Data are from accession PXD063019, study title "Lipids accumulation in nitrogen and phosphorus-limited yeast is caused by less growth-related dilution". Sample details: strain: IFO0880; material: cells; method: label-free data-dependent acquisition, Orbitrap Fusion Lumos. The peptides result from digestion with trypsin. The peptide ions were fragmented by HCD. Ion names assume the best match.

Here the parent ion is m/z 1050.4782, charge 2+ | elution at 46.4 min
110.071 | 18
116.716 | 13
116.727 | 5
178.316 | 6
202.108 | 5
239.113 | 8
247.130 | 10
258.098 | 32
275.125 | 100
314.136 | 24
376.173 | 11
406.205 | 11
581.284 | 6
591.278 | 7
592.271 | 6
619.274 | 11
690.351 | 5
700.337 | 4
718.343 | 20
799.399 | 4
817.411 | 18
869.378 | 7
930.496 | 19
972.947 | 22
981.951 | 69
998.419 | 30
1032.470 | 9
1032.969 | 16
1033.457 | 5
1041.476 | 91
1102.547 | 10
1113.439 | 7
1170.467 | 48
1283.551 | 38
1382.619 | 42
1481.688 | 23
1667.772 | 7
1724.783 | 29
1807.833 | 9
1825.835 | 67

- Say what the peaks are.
  y4 at 406.205, y6 +GE at 592.271, y8 +NY at 869.378, y9 +E at 998.419, y10 +D at 1113.439, y11 +G at 1170.467, y12 +I at 1283.551, y13 +V at 1382.619, y14 +V at 1481.688, y15 +W at 1667.772, y16 +G at 1724.783, y17 +T at 1825.835, y18^2 +H at 981.951, b2 +HH at 275.125, b3 +T at 376.173, b5 +GW at 619.274, b6 +V at 718.343, b7 +V at 817.411, b8 +I at 930.496, b10 +GD at 1102.547, y17-H2O at 1807.833, y18-H2O^2 at 972.947, b6-H2O at 700.337, b7-H2O at 799.399, a2 at 247.130, a5 at 591.278, a6 at 690.351, precursor-H2O^2 at 1041.476, int HT at 239.113, H immonium at 110.071

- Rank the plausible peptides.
  * HHTGWVVIGDENYGEGSSR (prob. 99%)

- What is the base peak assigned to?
  m/z 275.125 represents b2, namely the first 2 residues (HH), charge 1+.